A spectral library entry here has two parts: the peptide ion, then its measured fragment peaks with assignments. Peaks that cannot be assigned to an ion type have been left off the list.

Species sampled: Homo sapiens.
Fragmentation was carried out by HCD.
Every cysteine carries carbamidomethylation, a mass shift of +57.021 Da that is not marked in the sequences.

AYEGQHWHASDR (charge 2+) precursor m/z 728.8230
110.071 8 Imm-H
136.075 14 Imm-Y
175.119 62 y1
207.112 36 a2
235.106 28 b2
324.146 6 HW internal
377.177 9 y3
448.215 56 y4
454.708 12 y7^2
547.249 54 y9^2
585.273 100 y5
602.766 12 y10-18^2
611.767 38 y10^2
658.294 11 a6
686.288 31 b6
693.306 13 y11^2
719.810 15 precursor-18^2
720.307 34 precursor-17^2
771.351 90 y6
872.358 33 b7
908.406 43 y7
1093.471 30 y9
1282.531 12 b11
Match confidence: very high

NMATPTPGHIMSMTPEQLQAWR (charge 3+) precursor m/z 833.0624
173.092 10 AT internal
175.119 10 y1
218.095 47 a2
227.101 9 PE internal
229.063 13 b2-17
246.090 92 b2
292.139 11 PGH internal
300.099 7 b3-17
317.126 56 b3
401.147 9 b4-17
405.223 9 PGHI internal
418.176 28 b4
432.237 12 y3
445.202 7 b9-18^2
514.268 26 y8^2
560.287 8 y4
564.796 8 y9^2
673.371 12 y5
801.433 13 y6
941.452 62 y16^2
1027.526 100 y8
1031.514 23 y18-18^2
1032.000 11 y18-17^2
1032.509 24 y18-17^2 13C
1040.510 53 y18^2
1091.032 23 y19^2
1126.541 13 y20^2
1128.577 32 y9
1346.634 27 y11
1477.681 29 y12
1478.691 44 y12 13C
Match confidence: very high